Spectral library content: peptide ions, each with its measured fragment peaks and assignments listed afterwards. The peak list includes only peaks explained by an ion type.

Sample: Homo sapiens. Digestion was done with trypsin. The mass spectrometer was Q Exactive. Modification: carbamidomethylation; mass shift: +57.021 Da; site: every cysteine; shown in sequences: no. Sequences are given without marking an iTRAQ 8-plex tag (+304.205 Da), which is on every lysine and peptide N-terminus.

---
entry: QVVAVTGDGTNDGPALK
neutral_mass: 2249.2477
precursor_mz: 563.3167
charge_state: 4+
mass: [101.071, 141.102, 143.118, 155.081, 159.076, 169.097, 171.113, 201.124, 274.103, 305.210, 366.749, 405.274, 433.268, 451.315, 504.342, 532.337, 560.316, 631.406, 635.438, 702.442, 732.491, 789.515, 801.515]
I: [93, 152, 76, 66, 89, 97, 68, 85, 68, 197, 56, 64, 760, 999, 110, 819, 183, 404, 112, 487, 178, 116, 100]
label: ["immonium Q", "int. PA-28", "int. VA-28", "int. GP", "int. TG", "int. PA", "int. VA", "int. VT", "int. TGD", "cleaved tag", "y4^2", "a1", "b1", "y1", "a2", "b2", "y8^2", "b3", "y3", "b4", "y4", "y5", "b5"]
Conf.: firm, 99%

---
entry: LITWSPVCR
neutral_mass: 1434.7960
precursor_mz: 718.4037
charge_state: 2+
mass: [133.043, 158.092, 159.092, 175.119, 318.123, 357.158, 390.299, 418.294, 514.244, 531.271, 531.376, 601.269, 614.417, 618.303, 804.380, 905.428, 1018.514]
I: [92, 128, 125, 533, 220, 107, 203, 999, 266, 231, 196, 79, 94, 203, 170, 389, 507]
label: ["immonium C(cam)", "y1-17", "immonium W", "y1", "y2-17", "int. PVC", "a1", "b1", "y4-17", "y4", "b2", "y5-17", "b3-18", "y5", "y6", "y7", "y8"]
Conf.: firm, 99%